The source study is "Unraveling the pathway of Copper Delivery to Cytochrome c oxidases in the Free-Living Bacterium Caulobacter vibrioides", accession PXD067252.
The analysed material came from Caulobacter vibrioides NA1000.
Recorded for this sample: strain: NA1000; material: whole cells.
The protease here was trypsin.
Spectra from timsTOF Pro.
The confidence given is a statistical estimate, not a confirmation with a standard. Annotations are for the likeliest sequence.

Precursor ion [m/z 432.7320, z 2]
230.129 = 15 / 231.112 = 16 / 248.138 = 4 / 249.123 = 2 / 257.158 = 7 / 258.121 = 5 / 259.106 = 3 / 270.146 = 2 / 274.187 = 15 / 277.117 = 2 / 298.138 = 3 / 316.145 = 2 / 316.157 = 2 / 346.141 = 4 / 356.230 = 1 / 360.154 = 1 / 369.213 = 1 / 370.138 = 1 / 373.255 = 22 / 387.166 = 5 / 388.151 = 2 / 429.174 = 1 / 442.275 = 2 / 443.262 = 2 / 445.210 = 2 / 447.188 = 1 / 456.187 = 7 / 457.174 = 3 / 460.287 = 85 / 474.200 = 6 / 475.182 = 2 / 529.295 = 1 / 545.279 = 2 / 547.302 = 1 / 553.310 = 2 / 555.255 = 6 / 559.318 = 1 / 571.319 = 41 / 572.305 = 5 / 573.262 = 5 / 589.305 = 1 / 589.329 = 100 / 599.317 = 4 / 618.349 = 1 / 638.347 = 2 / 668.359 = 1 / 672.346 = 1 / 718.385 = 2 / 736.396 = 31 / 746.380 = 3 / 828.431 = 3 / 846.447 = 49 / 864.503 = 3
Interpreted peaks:
589.329: y(5)
460.287: y(4)
571.319: y(5)-H2O
736.396: y(6)
373.255: y(3)
274.187: y(2)
257.158: y(2)-NH3
474.200: b(4)-H2O
572.305: y(5)-NH3
573.262: b(5)-H2O
258.121: b(2)-H2O
387.166: b(3)-H2O
248.138: a(2)
259.106: b(2)-NH3
388.151: b(3)-NH3
442.275: y(4)-H2O
443.262: y(4)-NH3
277.117: int. FE
718.385: y(6)-H2O
475.182: b(4)-NH3
249.123: int. FE-CO
356.230: y(3)-NH3
Peptide matches:
1) QFESVVR - 0.99
Modifications: none | Formula: C38H61N11O12 | Monoisotopic mass: 863.4501 Da | Intensity explained: 71% | Organism: Caulobacter vibrioides | Residues whose order the peaks leave open: V6-R7